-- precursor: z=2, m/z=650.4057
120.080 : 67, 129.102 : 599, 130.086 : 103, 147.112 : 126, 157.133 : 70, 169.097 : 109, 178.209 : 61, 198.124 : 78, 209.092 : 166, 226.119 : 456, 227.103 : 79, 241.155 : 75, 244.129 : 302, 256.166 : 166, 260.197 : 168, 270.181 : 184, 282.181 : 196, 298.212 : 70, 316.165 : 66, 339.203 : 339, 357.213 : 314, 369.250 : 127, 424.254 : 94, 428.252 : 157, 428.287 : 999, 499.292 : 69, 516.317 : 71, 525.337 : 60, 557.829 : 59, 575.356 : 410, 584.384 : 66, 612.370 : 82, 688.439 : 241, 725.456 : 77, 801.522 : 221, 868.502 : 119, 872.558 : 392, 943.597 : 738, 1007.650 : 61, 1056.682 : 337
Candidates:
  DKLAALLFPALK (99%)
Monoisotopic mass: 1298.7962 Da
Precursor mass error: +0.5 ppm
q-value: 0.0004
Protein match: Uncharacterized protein (Fjoh_3420, A5FEC9)
Position in protein: 217-228
Observed mass: 1298.797 Da
Specificity: one end was not made by the enzyme
Order not fixed by the main ion series: D1-K2, P9-A10
Fragment matches:
- 120.080: imm(F)
- 129.102: y1-H2O
- 130.086: y1-NH3
- 147.112: y1
- 169.097: internal PA
- 226.119: b2-H2O
- 227.103: b2-NH3
- 244.129: b2
- 256.166: internal LAA
- 260.197: y2
- 282.181: internal PAL
- 298.212: internal ALL
- 316.165: internal FPA
- 339.203: b3-H2O
- 357.213: b3
- 369.250: internal LAAL
- 428.252: b4
- 428.287: y4
- 499.292: b5
- 575.356: y5
- 584.384: y11-NH3++
- 612.370: b6
- 688.439: y6
- 725.456: b7
- 801.522: y7
- 872.558: y8
- 943.597: y9
- 1056.682: y10

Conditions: The material is from Flavobacterium johnsoniae UW101. Sample details: strain: UW101; extract: SDS-PAGE gel bands, trypsin digest. enzyme=trypsin. Measurements were performed with Orbitrap Fusion Lumos as the instrument.